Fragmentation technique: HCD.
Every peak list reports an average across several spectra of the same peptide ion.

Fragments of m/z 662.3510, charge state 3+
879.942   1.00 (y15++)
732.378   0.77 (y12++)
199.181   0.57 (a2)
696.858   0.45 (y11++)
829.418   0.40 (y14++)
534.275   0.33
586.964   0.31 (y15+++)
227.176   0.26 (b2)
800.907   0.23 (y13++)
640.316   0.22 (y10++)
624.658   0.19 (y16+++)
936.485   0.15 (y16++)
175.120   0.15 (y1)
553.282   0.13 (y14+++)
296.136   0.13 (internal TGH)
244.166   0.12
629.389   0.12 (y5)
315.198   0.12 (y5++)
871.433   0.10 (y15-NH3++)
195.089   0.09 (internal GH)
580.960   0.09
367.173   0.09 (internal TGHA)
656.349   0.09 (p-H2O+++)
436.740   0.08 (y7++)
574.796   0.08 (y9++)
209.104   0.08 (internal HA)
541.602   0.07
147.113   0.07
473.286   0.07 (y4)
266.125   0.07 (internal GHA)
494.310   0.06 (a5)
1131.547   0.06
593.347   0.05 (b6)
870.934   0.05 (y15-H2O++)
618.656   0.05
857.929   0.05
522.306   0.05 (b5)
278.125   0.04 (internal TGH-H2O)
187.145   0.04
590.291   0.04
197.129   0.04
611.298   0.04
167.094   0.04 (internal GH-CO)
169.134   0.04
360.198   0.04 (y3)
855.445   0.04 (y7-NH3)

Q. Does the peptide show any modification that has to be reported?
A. No modifications to list.

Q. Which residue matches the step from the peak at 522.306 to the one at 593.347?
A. The spacing of 71.041 matches alanine (A), whose residue mass is 71.037.

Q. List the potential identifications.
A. ILTGHALMFEQDRLQGR (confident, 99%)